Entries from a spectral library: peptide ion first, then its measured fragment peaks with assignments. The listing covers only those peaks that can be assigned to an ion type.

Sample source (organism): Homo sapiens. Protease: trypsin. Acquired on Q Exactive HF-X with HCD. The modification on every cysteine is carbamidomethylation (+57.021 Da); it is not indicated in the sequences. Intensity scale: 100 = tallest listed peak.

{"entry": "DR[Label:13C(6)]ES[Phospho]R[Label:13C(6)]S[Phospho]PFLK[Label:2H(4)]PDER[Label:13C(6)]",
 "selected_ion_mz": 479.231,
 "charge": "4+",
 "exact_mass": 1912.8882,
 "x": [217.134,245.129,261.131,261.635,310.182,319.675,403.173,407.201,425.209,454.736,454.987,506.299,522.262,525.233,581.777,654.384,767.471],
 "rel": [11,11,6,52,100,8,26,6,20,31,22,17,84,24,15,9,8],
 "assignment": ["internal PF-CO","internal PF","b(2)-NH3","y(4)²⁺","y(2)","b(5)-H3PO4²⁺","b(6)-H3PO4²⁺","b(3)","y(3)","p-H3PO4⁴⁺","p-H3PO4⁴⁺+i","y(8)²⁺","y(4)","b(8)-H3PO4²⁺","b(9)-H3PO4²⁺","y(5)","y(6)"]}
Posterior probability: 99%

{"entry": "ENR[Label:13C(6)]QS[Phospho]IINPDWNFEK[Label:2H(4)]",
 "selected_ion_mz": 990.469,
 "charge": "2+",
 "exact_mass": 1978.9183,
 "x": [262.170,280.181,406.216,427.251,513.212,534.275,541.295,603.296,716.377,727.374,829.468,842.394,909.438,922.439,927.453,939.453,941.479,943.509,981.463,1023.470,1041.488,1053.497,1155.589,1166.578,1235.555,1341.681],
 "rel": [10,11,6,15,8,6,15,15,15,32,13,6,15,9,8,35,100,28,29,17,15,18,24,9,9,7],
 "assignment": ["y(2)-H2O","y(2)","b(3)","y(3)","internal NPDW","b(4)","y(4)","b(5)-H3PO4","b(6)-H3PO4","y(5)","b(7)-H3PO4","y(6)","b(7)-H2O","y(7)-NH3","b(7)","y(7)","p-H3PO4²⁺","b(8)-H3PO4","p-H2O²⁺","b(8)-H2O","b(8)","y(8)","b(10)-H3PO4","y(9)","b(10)-H2O","b(11)-H3PO4"]}
Posterior probability: 99%

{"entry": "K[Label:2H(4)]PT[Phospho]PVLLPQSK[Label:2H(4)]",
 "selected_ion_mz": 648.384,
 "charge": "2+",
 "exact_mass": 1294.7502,
 "x": [213.154,226.119,230.180,238.171,310.214,313.153,313.218,423.299,463.283,484.812,576.370,639.872,689.449,720.399,735.514,833.486,885.575,968.610],
 "rel": [12,18,68,29,10,11,62,10,100,9,16,11,14,14,10,41,86,33],
 "assignment": ["b(2)-NH3","internal PQ","b(2)","y(2)","internal PVL","internal PQS","b(3)-H3PO4","internal PVLL","y(4)","y(9)-H3PO4²⁺","y(5)","p-NH3²⁺","y(6)","b(6)","b(7)-H3PO4","b(7)","y(8)","y(9)-H3PO4"]}
Posterior probability: 98%